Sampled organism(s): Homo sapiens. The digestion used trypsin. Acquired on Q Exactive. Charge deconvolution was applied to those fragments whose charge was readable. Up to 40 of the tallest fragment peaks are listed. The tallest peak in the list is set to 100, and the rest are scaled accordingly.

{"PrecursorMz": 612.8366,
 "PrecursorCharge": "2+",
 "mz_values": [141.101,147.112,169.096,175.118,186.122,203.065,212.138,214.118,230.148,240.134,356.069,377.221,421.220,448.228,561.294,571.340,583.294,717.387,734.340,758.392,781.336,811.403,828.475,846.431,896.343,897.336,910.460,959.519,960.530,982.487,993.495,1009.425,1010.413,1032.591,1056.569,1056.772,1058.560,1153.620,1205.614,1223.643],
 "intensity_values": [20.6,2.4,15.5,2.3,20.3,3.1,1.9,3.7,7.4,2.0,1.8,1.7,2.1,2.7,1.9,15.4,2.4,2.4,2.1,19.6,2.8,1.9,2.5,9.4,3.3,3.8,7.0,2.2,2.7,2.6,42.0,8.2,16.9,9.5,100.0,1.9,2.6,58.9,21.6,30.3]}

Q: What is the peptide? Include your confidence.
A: APPMEKPEVVK
Assignment confidence: 99%

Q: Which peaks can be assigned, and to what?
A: 1056.57 (y9); 1153.62 (y10); 141.10 (a2); 169.10 (b2); 571.34 (y5); 828.48 (y7); 147.11 (y1); 959.52 (y8)

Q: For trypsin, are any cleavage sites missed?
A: No missed sites.

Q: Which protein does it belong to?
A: Small ribosomal subunit protein uS19 (RPS15, P62841), residues 67 to 77.